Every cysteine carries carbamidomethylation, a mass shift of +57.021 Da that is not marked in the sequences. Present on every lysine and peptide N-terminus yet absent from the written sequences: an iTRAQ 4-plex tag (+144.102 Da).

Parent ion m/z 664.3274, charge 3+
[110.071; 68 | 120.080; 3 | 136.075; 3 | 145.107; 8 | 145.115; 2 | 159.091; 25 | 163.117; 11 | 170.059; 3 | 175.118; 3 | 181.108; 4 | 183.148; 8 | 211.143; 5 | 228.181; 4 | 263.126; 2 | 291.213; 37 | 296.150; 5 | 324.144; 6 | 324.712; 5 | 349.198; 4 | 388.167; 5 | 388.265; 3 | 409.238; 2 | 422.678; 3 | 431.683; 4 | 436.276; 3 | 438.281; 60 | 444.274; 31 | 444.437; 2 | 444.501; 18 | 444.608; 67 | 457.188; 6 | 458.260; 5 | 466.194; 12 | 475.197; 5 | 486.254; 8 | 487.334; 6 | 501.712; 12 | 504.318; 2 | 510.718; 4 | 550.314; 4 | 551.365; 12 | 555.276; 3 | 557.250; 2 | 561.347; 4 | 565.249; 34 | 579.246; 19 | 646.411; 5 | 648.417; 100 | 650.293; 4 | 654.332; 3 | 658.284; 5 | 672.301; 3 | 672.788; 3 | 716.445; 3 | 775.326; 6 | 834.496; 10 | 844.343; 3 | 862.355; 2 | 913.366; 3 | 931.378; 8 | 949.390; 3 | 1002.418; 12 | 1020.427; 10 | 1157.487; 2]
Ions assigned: y1 +K 291.213 | y2 +F 438.281 | y3 +I 551.365 | y4 +P 648.417 | y4^2 324.712 | y5 +W 834.496 | b2 +GF 349.198 | b3 +H 486.254 | b5 +CE 775.326 | b5^2 388.167 | b6 +S 862.355 | b6^2 431.683 | b7 +S 949.390 | b7^2 475.197 | b8 +A 1020.427 | b8^2 510.718 | b9 +H 1157.487 | b9^2 579.246 | y5-NH3^2 409.238 | b6-H2O 844.343 | b6-H2O^2 422.678 | b7-H2O 931.378 | b7-H2O^2 466.194 | b8-H2O 1002.418 | b8-H2O^2 501.712 | a3 458.260 | internal PI-CO 183.148 | internal PI 211.143 | internal HW-CO 296.150 | internal HW 324.144 | imm. H 110.071 | imm. F 120.080 | imm. W 159.091 | intact tag 145.107
Plausible peptides:
1) GFHCESSAHWPIFK	99%
PTMs: only the fixed ones
Elemental formula: C87[13C]6H131N23[15N]2O22S
Calculated mass: 1989.9763 Da
Error: -8.0 ppm
Intensity explained: 67%

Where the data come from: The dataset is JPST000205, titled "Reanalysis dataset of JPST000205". The biological material was derived from Homo sapiens. Sample conditions: strain: HCT116; material: cells; health: colorectal cancer; itraq mix: metastatic clone (116, 117) vs non-metastatic parent clone (114, 115). The peptides result from digestion with trypsin. Note that the instrument was LTQ Orbitrap Velos.